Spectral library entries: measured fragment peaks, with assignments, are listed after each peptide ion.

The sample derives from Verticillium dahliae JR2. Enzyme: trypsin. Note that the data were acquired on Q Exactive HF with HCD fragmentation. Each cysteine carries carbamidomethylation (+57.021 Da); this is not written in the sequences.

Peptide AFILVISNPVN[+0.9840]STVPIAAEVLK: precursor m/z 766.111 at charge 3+
169.134 15 internal-PV-CO
175.119 3
183.150 20 internal-PI-CO
185.165 5 internal-LV-CO
191.118 19 a2
197.129 5 internal-PV
199.180 3 internal-IL-CO
201.123 3 internal-IS
202.082 4 internal-SN
211.144 9 internal-PI
213.160 7 internal-LV
219.113 37 b2
227.176 6 internal-IL
233.166 5 internal-FI-CO
249.124 2
260.198 5 y2
261.159 4 internal-FI
268.093 4
272.124 3 internal-AAE
282.181 10 internal-PIA
284.197 3
286.104 5
287.175 7
297.155 2 internal-ISN-H2O
299.136 3 internal-SNP
300.156 3 internal-AEV
305.155 4
311.171 5 internal-NPV
312.155 7 internal-PVN[+0.9840]
315.165 3 internal-ISN
318.181 3
326.243 5 internal-ILV
332.197 51 b3
353.220 5 internal-PIAA
354.093 4
359.265 4 y3
370.208 3
371.192 6 internal-AAEV
374.244 3 internal-FIL
381.178 4
382.086 3
385.170 4
386.242 3
391.192 4
397.279 3
398.204 4 internal-SNPV
399.114 13
399.186 7 internal-PVN[+0.9840]S
403.269 4
417.284 3 a4
420.763 30 y8++
431.267 11
445.280 25 b4
464.210 5
482.264 18 internal-PIAAE
484.204 3
484.276 4
488.311 6 y4
499.326 4
509.303 2
511.286 3
512.199 7
515.260 3
516.353 6 a5
520.238 6
544.351 28 b5
553.339 4
558.365 3
559.347 8 y5
571.303 2
581.330 22 internal-PIAAEV
613.366 3
628.346 5
630.383 29 y6
633.322 6
657.435 10 b6
694.415 9
719.915 10 y14++
727.417 6
728.408 3
741.427 2
743.468 9 y7
746.410 4
817.461 3
840.519 100 y8
858.503 4 b8
888.502 3
906.435 10
939.590 5 y9
940.582 2
959.547 4
983.505 2
1019.519 11
1040.645 8 y10
1041.630 3
1127.671 7 y11
1242.694 34 y12
1341.760 3 y13
1438.813 6 y14
1439.798 4
P(correct): 99%

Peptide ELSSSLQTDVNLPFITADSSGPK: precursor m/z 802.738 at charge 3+
169.133 11
171.113 6
175.119 17
183.149 5
185.165 35
186.088 10
187.144 15
197.128 16
200.139 11
201.123 18
204.134 5
211.144 5
213.087 11
213.160 22
214.118 12
215.139 29 a2
217.081 5
217.134 32
225.124 4 b2-H2O
229.118 11
233.165 5
242.149 6
243.134 6 b2
245.129 42
249.123 14
262.118 5
274.186 12
277.118 19
296.198 20
301.186 6 y3
305.164 11
311.170 17
312.154 12 b3-H2O
314.208 12
326.171 14
354.213 5
371.117 15
385.256 9
399.112 12
399.185 5 b4-H2O
409.279 5
442.276 5
475.253 19 y5
486.219 5 b5-H2O
499.301 31
536.253 11
543.277 6
560.293 24 y11++
560.785 11
581.294 5
590.274 13 y6
599.300 5 b6-H2O
612.384 11
617.316 13 b6
661.317 30 y7
677.832 5
678.337 18
726.423 11
727.409 5
730.404 6
762.364 78 y8
779.332 12
810.419 5
811.420 11
837.448 10
845.426 11
854.436 12
863.450 12
868.452 6
873.485 16
875.453 48 y9
876.438 17
889.467 20
890.474 25
892.467 5
893.455 17
934.428 5
944.529 5
945.505 11
956.468 10
961.458 11 b9
973.480 21
974.457 35
980.506 10
989.032 5
989.532 11
1003.537 5
1022.511 21 y10
1047.535 10
1061.534 5
1072.574 10
1081.490 14
1096.591 15
1119.568 100 y11
1129.607 5
1130.608 13
1224.586 5
1239.645 5
1287.632 6 b12
1563.885 10
P(correct): 99%